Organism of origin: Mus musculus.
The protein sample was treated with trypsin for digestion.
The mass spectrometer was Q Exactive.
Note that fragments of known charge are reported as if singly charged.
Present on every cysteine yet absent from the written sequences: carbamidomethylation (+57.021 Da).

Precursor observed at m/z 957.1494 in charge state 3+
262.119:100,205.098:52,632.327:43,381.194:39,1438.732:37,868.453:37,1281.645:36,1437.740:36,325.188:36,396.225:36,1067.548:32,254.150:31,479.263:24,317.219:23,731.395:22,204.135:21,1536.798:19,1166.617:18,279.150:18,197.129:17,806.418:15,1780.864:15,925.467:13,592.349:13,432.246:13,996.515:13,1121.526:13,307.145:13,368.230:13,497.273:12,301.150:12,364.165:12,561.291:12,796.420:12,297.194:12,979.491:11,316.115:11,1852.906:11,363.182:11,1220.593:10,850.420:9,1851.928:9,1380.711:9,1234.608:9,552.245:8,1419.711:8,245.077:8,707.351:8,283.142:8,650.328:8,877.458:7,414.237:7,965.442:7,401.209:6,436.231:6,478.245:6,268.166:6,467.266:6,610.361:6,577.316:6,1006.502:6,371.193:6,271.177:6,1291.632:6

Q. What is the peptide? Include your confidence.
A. GFGFPVGAATLADEVGVDVAQHVAEDLGK (99%)

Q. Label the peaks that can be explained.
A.
197.129,int. PV
204.135,y2
205.098,b2
245.077,int. DE
254.150,int. PVG
262.119,b3
301.150,int. GAAT
316.115,int. ADE
317.219,y3
325.188,int. PVGA
371.193,int. VGVD
396.225,int. PVGAA
414.237,y4-H2O
432.246,y4
436.231,int. VAQH
497.273,int. PVGAAT
561.291,y5
632.327,y6
731.395,y7
868.453,y8
979.491,y9-NH3
996.515,y9
1067.548,y10
1166.617,y11
1281.645,y12
1380.711,y13
1419.711,y14-H2O
1437.740,y14
1438.732,y14+i
1536.798,y15
1780.864,y17
1851.928,y18

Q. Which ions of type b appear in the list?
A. b2 and b3.

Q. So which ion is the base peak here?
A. m/z 262.119 = b3; the first 3 residues (GFG), charge 1+.

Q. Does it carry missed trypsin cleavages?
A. No.